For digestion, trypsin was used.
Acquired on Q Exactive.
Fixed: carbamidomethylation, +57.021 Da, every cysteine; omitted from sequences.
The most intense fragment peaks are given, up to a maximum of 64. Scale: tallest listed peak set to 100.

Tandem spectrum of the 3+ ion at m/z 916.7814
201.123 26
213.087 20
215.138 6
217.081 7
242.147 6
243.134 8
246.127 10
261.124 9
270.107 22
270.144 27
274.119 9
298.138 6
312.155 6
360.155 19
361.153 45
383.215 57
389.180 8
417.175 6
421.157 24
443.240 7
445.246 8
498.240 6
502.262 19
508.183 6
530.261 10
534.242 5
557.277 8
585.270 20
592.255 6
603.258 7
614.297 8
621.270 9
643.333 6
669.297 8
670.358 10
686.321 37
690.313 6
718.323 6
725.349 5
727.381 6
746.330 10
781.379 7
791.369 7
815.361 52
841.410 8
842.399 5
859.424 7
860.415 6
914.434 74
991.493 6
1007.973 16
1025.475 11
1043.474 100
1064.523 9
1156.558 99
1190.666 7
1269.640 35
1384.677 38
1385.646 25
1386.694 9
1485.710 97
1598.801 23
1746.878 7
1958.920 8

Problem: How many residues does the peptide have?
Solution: The peptide has 24 residues.

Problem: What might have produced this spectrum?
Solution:
- SLCLM[Oxidation]LGPDFITDIIEVETSDHAR | 99%

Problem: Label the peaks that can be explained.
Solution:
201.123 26 b2
213.087 20 int(PD)
215.138 6 int(IT)
217.081 7 int(TD)
242.147 6 ?
243.134 8 int(IE)
246.127 10 int(LC-CO)
261.124 9 int(LM[Oxidation])
270.107 22 int(GPD)
270.144 27 ?
274.119 9 int(LC)
298.138 6 ?
312.155 6 ?
360.155 19 int(PDF)
361.153 45 b3
383.215 57 y3
389.180 8 ?
417.175 6 int(GPDF)
421.157 24 int(CLM[Oxidation])
443.240 7 ?
445.246 8 ?
498.240 6 y4
502.262 19 ?
508.183 6 ?
530.261 10 ?
534.242 5 int(LCLM[Oxidation])
557.277 8 b5-CH4SO
585.270 20 y5
592.255 6 ?
603.258 7 b5-H2O
614.297 8 ?
621.270 9 b5
643.333 6 ?
669.297 8 y6-NH3
670.358 10 b6-CH4SO
686.321 37 y6
690.313 6 ?
718.323 6 ?
725.349 5 ?
727.381 6 b7-CH4SO
746.330 10 ?
781.379 7 ?
791.369 7 b7
815.361 52 y7
841.410 8 ?
842.399 5 ?
859.424 7 ?
860.415 6 ?
914.434 74 y8
991.493 6 ?
1007.973 16 y18(2+)
1025.475 11 y9-H2O
1043.474 100 y9
1064.523 9 y19(2+)
1156.558 99 y10
1190.666 7 ?
1269.640 35 y11
1384.677 38 y12
1385.646 25 ?
1386.694 9 ?
1485.710 97 y13
1598.801 23 y14
1746.878 7 ?
1958.920 8 ?

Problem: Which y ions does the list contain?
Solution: y3, y4, y5, y6, y7, y8, y9, y10, y11, y12, y13, y14, y18 and y19.

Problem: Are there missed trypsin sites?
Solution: There are none.

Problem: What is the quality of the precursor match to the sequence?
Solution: The deviation from the calculated m/z of 916.7788 is +2.8 ppm.

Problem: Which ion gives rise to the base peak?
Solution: Ion: y9. m/z: 1043.474. Corresponds to the last 9 residues (EVETSDHAR), charge 1+.